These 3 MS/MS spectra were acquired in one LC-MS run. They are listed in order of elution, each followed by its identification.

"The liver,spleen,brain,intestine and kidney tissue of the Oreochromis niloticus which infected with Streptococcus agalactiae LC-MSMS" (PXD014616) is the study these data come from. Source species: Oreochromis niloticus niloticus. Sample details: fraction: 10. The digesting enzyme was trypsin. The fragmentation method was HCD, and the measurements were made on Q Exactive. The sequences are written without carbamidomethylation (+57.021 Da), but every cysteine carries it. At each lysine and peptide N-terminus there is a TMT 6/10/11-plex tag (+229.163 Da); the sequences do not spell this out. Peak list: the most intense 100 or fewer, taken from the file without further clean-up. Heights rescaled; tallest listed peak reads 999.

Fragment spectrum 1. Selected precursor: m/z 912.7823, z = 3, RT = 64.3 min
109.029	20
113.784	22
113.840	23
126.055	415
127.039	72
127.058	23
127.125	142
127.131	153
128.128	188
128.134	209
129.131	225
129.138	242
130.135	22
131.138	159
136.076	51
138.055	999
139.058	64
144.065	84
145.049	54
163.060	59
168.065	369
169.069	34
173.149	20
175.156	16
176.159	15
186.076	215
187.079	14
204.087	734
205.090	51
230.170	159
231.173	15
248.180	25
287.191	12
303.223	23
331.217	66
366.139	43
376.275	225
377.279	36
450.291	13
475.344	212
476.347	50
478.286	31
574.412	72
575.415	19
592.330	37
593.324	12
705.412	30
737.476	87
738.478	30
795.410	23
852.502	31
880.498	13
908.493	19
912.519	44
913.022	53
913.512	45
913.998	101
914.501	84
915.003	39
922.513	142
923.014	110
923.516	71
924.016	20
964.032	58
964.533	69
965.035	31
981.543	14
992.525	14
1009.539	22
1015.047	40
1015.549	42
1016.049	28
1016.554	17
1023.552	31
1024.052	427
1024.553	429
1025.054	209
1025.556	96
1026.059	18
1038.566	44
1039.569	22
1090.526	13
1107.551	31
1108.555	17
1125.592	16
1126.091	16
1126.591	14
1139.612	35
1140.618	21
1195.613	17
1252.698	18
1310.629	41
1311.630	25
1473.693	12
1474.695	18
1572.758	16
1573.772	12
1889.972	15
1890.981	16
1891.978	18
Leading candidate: TFN(HexNAc2Hex3)LTGEDYVVK
Probability correct: 90%
Competing matches: -
Elemental formula: C113[13C]8H192N18[15N]2O50 | Calculated monoisotopic mass: 2735.3305 Da | Mass error: -2.0 ppm
Fragment annotation: 127.125 [reporter] | 127.131 [reporter] | 128.128 [reporter] | 128.134 [reporter] | 129.131 [reporter] | 129.138 [reporter] | 130.135 [reporter] | 131.138 [reporter] | 136.076 [Y immonium] | 138.055 [HexNAc fragment oxonium] | 139.058 [HexNAc fragment oxonium+i] | 144.065 [HexNAc fragment oxonium] | 168.065 [HexNAc-2H2O oxonium] | 169.069 [HexNAc-2H2O oxonium+i] | 186.076 [HexNAc-H2O oxonium] | 187.079 [HexNAc-H2O oxonium+i] | 204.087 [HexNAc oxonium] | 205.090 [HexNAc oxonium+i] | 230.170 [whole tag] | 231.173 [whole tag+i] | 303.223 [a1] | 331.217 [b1] | 366.139 [HexHexNAc oxonium] | 376.275 [y1] | 377.279 [y1+i] | 450.291 [a2] | 475.344 [y2] | 476.347 [y2+i] | 478.286 [b2] | 574.412 [y3] | 575.415 [y3+i] | 592.330 [b3] | 705.412 [b4] | 737.476 [y4] | 738.478 [y4+i] | 852.502 [y5] | 922.513 [Y0^2] | 923.014 [Y0^2+i] | 923.516 [Y0^2+2i] | 924.016 [Y0^2+3i] | 964.533 [a7] | 981.543 [y6] | 992.525 [b7] | 1024.052 [Y1^2] | 1024.553 [Y1^2+i] | 1025.054 [Y1^2+2i] | 1025.556 [Y1^2+3i] | 1038.566 [y7] | 1039.569 [y7+i] | 1090.526 [b8-NH3] | 1107.551 [b8] | 1108.555 [b8+i] | 1125.592 [Y2^2] | 1126.091 [Y2^2+i] | 1126.591 [Y2^2+2i] | 1139.612 [y8] | 1140.618 [y8+i] | 1252.698 [y9]

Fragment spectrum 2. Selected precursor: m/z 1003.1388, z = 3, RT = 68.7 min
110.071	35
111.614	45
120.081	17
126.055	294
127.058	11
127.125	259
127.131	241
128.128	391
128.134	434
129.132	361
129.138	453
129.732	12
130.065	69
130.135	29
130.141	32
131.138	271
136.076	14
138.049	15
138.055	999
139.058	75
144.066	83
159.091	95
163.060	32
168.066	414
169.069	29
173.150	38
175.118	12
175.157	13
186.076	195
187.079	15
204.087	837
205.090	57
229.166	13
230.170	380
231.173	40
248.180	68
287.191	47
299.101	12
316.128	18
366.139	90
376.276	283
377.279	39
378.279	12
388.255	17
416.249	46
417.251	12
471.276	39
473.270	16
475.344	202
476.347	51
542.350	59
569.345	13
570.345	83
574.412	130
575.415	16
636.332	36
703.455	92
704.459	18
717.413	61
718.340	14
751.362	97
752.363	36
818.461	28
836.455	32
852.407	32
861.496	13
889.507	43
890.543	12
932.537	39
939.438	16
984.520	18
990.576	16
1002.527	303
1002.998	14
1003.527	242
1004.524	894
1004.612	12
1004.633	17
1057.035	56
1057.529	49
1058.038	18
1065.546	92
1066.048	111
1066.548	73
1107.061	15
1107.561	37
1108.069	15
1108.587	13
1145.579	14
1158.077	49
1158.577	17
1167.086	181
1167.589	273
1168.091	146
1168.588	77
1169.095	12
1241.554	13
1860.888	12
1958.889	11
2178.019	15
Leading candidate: WGYDTSNSTWEVVK plus an N-glycan near 876 Da; its composition is open, taking the precursor as the M+1 isotope peak
Probability correct: 90%
Competing matches: -
Fragment annotation: 127.125 [reporter] | 127.131 [reporter] | 128.128 [reporter] | 128.134 [reporter] | 129.132 [reporter] | 129.138 [reporter] | 130.135 [reporter] | 130.141 [reporter] | 131.138 [reporter] | 136.076 [Y immonium] | 138.055 [HexNAc fragment oxonium] | 139.058 [HexNAc fragment oxonium+i] | 144.066 [HexNAc fragment oxonium] | 159.091 [W immonium] | 168.066 [HexNAc-2H2O oxonium] | 169.069 [HexNAc-2H2O oxonium+i] | 186.076 [HexNAc-H2O oxonium] | 187.079 [HexNAc-H2O oxonium+i] | 204.087 [HexNAc oxonium] | 205.090 [HexNAc oxonium+i] | 230.170 [whole tag] | 231.173 [whole tag+i] | 316.128 [WE internal] | 366.139 [HexHexNAc oxonium] | 376.276 [y1] | 377.279 [y1+i] | 378.279 [y1+2i] | 388.255 [a1] | 416.249 [b1] | 417.251 [b1+i] | 473.270 [b2] | 475.344 [y2] | 476.347 [y2+i] | 574.412 [y3] | 575.415 [y3+i] | 636.332 [b3] | 703.455 [y4] | 704.459 [y4+i] | 751.362 [b4] | 752.363 [b4+i] | 852.407 [b5] | 939.438 [b6] | 990.576 [y6] | 1065.546 [Y0^2] | 1066.048 [Y0^2+i] | 1066.548 [Y0^2+2i] | 1167.086 [Y1^2] | 1167.589 [Y1^2+i] | 1168.091 [Y1^2+2i] | 1168.588 [Y1^2+3i] | 1241.554 [b9]

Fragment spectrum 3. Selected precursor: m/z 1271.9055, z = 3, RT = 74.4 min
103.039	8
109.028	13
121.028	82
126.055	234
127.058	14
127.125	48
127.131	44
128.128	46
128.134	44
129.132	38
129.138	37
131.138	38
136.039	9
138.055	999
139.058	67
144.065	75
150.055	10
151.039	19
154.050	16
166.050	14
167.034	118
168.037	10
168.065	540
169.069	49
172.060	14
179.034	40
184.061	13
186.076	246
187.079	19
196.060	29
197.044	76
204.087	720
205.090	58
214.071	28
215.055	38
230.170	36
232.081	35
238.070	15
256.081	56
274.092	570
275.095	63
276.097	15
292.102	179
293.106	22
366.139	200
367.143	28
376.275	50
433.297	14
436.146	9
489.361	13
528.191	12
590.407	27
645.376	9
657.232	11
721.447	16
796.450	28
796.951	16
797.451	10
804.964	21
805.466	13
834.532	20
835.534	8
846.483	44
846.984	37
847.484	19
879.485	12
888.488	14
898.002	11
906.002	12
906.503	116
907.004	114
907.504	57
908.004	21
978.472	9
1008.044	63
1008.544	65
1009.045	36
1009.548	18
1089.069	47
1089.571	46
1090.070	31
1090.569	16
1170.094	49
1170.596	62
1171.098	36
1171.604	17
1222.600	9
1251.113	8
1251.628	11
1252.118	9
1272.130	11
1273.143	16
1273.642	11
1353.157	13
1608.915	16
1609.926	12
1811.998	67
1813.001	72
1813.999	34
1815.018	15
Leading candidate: AN(HexNAc4Hex5NeuAc2)CTVLMTIK
Probability correct: 90%
Competing matches: -
Elemental formula: C148[13C]8H263N21[15N]2O80S2 | Calculated monoisotopic mass: 3812.6869 Da | Mass error: +2.0 ppm
Fragment annotation: 127.125 [reporter] | 127.131 [reporter] | 128.128 [reporter] | 128.134 [reporter] | 129.132 [reporter] | 129.138 [reporter] | 131.138 [reporter] | 138.055 [HexNAc fragment oxonium] | 139.058 [HexNAc fragment oxonium+i] | 144.065 [HexNAc fragment oxonium] | 168.065 [HexNAc-2H2O oxonium] | 169.069 [HexNAc-2H2O oxonium+i] | 186.076 [HexNAc-H2O oxonium] | 187.079 [HexNAc-H2O oxonium+i] | 204.087 [HexNAc oxonium] | 205.090 [HexNAc oxonium+i] | 230.170 [whole tag] | 274.092 [NeuAc-H2O oxonium] | 275.095 [NeuAc-H2O oxonium+i] | 276.097 [NeuAc-H2O oxonium+2i] | 292.102 [NeuAc oxonium] | 293.106 [NeuAc oxonium+i] | 366.139 [HexHexNAc oxonium] | 367.143 [HexHexNAc oxonium+i] | 376.275 [y1] | 489.361 [y2] | 528.191 [Hex2HexNAc oxonium] | 590.407 [y3] | 657.232 [HexHexNAcNeuAc oxonium] | 721.447 [y4] | 804.964 [Y0^2] | 805.466 [Y0^2+i] | 834.532 [y5] | 835.534 [y5+i] | 888.488 [b6] | 906.503 [Y1^2] | 907.004 [Y1^2+i] | 907.504 [Y1^2+2i] | 908.004 [Y1^2+3i] | 1008.044 [Y2^2] | 1008.544 [Y2^2+i] | 1009.045 [Y2^2+2i] | 1009.548 [Y2^2+3i] | 1089.069 [Y3^2] | 1089.571 [Y3^2+i] | 1090.070 [Y3^2+2i] | 1090.569 [Y3^2+3i] | 1170.094 [Y4^2] | 1170.596 [Y4^2+i] | 1171.098 [Y4^2+2i] | 1171.604 [Y4^2+3i] | 1608.915 [Y0] | 1609.926 [Y0+i] | 1811.998 [Y1] | 1813.001 [Y1+i] | 1813.999 [Y1+2i]